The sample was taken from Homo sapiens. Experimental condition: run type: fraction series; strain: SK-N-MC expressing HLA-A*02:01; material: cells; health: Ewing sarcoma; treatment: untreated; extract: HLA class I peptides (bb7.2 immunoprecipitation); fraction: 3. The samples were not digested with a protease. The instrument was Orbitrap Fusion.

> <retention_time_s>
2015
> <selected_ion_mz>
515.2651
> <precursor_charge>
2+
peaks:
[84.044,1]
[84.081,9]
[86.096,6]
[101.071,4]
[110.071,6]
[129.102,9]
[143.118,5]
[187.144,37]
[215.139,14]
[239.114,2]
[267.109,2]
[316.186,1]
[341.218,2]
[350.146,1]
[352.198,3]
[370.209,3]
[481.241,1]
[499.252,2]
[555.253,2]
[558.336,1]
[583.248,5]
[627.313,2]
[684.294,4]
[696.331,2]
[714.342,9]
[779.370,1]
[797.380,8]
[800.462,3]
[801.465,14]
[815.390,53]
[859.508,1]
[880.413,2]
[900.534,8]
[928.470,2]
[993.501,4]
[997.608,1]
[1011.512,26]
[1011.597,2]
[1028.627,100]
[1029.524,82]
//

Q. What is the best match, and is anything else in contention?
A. TLTSQEHTL
ID confidence: confident, 99%
Alternative assignments: n/a

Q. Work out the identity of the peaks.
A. 370.209 is y3, 499.252 is y4, 627.313 is y5, 714.342 is y6, 815.390 is y7, 928.470 is y8, 215.139 is b2, 316.186 is b3, 797.380 is b7, 352.198 is y3-H2O, 481.241 is y4-H2O, 696.331 is y6-H2O, 779.370 is b7-H2O, 880.413 is b8-H2O, 187.144 is a2, 1029.524 is parent, 84.044 is Imm-E-H2O, 86.096 is Imm-L/I, 101.071 is Imm-Q, 110.071 is Imm-H

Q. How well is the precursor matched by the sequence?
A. The computed m/z is 515.2642; the error is therefore +1.8 ppm.

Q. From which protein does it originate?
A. Cytochrome b5 domain-containing protein 1 (CYB5D1, Q6P9G0), residues 143 to 151.